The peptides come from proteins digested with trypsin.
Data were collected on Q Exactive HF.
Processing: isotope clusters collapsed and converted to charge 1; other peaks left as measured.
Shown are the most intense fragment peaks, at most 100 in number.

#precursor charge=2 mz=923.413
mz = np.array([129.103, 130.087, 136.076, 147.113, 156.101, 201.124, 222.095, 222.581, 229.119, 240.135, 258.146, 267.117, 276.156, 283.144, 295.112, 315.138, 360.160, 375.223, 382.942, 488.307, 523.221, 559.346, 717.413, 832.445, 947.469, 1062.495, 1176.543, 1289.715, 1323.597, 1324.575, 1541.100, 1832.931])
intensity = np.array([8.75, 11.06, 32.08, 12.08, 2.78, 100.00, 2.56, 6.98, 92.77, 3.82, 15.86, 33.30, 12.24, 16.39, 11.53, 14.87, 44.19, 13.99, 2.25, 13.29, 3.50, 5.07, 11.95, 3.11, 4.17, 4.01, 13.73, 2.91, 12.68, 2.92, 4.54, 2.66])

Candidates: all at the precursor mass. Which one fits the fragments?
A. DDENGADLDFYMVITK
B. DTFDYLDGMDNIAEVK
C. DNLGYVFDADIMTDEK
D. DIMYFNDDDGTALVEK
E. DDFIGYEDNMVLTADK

The answer is D.

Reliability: secure, 99%
Ion assignments:
* 129.10 = y1-18
* 130.09 = y1-17
* 136.08 = imm Y
* 147.11 = y1
* 201.12 = a2
* 229.12 = b2
* 258.15 = y2-18
* 267.12 = internal MY-28
* 276.16 = y2
* 295.11 = internal MY
* 360.16 = b3
* 375.22 = y3
* 488.31 = y4
* 523.22 = b4
* 559.35 = y5
* 717.41 = y7
* 832.45 = y8
* 947.47 = y9
* 1062.50 = y10
* 1176.54 = y11
* 1323.60 = y12